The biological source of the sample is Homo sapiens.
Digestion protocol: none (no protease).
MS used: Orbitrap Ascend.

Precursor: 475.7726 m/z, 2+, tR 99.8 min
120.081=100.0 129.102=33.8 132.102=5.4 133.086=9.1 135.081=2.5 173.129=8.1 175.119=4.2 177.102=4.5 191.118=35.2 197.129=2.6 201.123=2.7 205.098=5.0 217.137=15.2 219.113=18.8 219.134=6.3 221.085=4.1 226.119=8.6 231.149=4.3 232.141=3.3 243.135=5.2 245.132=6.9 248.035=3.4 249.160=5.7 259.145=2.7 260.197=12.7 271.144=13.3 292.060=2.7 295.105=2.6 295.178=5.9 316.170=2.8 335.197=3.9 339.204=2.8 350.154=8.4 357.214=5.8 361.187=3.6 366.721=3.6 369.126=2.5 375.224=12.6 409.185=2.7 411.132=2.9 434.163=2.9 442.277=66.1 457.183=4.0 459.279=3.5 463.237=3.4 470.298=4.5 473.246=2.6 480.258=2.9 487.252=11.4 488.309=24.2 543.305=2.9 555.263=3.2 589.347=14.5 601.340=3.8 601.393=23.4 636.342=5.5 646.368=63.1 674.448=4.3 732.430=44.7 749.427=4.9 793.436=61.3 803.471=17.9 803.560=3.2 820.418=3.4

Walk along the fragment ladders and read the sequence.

From precursor m/z 475.7726 and charge 2+, the neutral mass comes to 949.531 Da.

Start at 19.018 (water plus a proton) and follow the y series from the C-terminus:
y1 132.102: +113.084 = L/I
y2 260.197: +128.095 = K
y3 375.224: +115.027 = D
y4 488.309: +113.085 = L/I
y5 601.393: +113.084 = L/I
y6 732.430: +131.037 = M
y7 803.471: +71.041 = A
Whole peptide (MH+) minus the last y ion: 147.07 = F

For the b series, read from the N-terminus and start from a proton (1.007):
b2 219.113: +218.106 = tentatively A + F, order unknown
b3 350.154: +131.041 = M
b4 463.237: +113.083 = L/I

The peptide FAMIIDKL is the match, with a theoretical mass of 949.531 Da. Caveat: nothing in these steps tells L from I.

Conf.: 99%
Fragment annotation: imm F (120.081); y_1 (132.102); a_2 (191.118); int. MI-CO (217.137); b_2 (219.113); int. MI (245.132); y_2 (260.197); int. AMI (316.170); b_3 (350.154); y_3-H2O (357.214); y_6++ (366.721); y_3 (375.224); b_4 (463.237); y_4-H2O (470.298); int. MIID (473.246); y_4 (488.309); y_5 (601.393); y_6 (732.430); y_7 (803.471)
Another precursor seems to contribute: GVFGFPLGR [z=2] - y_1 (175.119); y_2 (232.141); b_4 (361.187); y_4 (442.277); y_5 (589.347); y_6 (646.368); y_7 (793.436)